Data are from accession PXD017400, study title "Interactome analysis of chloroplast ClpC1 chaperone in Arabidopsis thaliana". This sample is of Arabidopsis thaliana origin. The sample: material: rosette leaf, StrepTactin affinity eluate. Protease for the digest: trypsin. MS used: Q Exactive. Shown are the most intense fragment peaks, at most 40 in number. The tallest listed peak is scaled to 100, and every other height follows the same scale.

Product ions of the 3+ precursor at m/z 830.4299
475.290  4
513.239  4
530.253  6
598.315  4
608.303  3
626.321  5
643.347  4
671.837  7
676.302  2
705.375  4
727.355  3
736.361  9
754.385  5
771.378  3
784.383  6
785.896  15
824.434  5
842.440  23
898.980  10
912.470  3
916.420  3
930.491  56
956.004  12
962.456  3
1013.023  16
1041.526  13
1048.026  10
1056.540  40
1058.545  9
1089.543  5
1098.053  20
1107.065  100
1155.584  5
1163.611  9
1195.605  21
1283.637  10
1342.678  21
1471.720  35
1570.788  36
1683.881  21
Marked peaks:
y4 475.290
y6 705.375
y8 930.491
y9 1058.545
y10 1195.605
y10 2+ 598.315
y11 1342.678
y11 2+ 671.837
y12 1471.720
y12 2+ 736.361
y13 1570.788
y13 2+ 785.896
y14 1683.881
y14 2+ 842.440
y15 2+ 898.980
y16 2+ 956.004
y17 2+ 1013.023
y18 2+ 1056.540
y19 2+ 1107.065
y20 2+ 1163.611
y8-H2O 912.470
y9-NH3 1041.526
y12-H2O 2+ 727.355
y18-NH3 2+ 1048.026
y19-H2O 2+ 1098.053
b6-NH3 676.302
precursor-H2O 3+ 824.434
Peptide candidates:
1. YLTSNNLLVEFHQPQTEEAKK - 0.99
Matched intensity: 89%
Backbone bonds with an ion: 15 of 20
Precursor neutral mass: 2488.268 Da
Residues the ladder does not order: P14-Q15, T16-E17, E18-K21